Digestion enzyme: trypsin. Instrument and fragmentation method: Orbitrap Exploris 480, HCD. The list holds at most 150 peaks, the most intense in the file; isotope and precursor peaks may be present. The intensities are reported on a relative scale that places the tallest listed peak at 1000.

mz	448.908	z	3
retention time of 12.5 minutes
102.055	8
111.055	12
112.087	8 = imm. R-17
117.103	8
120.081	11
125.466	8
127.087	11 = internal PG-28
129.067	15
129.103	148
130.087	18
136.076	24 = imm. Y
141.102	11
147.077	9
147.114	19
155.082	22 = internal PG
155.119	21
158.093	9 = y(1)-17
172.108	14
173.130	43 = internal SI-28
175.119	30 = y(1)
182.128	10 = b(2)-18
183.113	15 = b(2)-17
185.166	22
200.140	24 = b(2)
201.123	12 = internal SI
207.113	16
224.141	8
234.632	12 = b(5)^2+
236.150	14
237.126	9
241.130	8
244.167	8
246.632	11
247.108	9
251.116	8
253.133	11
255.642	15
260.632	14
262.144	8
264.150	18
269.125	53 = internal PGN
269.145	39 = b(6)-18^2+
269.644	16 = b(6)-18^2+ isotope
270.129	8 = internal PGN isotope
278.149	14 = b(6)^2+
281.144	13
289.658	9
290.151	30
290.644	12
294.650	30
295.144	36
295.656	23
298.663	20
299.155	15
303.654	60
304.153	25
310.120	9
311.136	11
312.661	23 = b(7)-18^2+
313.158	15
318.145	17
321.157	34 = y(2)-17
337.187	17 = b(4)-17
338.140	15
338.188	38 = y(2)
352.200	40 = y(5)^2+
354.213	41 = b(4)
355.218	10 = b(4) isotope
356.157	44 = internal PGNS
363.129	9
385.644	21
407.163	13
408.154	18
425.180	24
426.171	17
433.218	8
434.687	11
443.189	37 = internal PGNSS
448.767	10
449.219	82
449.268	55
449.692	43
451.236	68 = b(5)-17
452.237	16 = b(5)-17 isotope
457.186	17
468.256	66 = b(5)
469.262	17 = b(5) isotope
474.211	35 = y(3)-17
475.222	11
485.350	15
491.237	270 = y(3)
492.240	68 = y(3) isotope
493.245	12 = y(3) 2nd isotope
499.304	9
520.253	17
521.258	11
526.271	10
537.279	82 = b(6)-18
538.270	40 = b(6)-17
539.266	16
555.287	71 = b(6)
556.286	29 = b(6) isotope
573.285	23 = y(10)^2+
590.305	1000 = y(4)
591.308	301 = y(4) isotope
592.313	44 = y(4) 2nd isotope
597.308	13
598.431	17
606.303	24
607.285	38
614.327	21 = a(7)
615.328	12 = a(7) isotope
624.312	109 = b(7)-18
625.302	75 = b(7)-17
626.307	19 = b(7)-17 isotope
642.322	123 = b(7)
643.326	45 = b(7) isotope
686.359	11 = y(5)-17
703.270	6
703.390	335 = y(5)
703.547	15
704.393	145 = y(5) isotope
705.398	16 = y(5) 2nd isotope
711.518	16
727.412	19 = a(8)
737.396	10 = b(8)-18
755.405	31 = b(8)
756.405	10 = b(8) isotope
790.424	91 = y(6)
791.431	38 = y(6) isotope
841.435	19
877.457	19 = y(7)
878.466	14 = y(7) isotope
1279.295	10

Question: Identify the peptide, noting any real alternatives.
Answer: KAPGNSSIVH(ox)YR (0.90)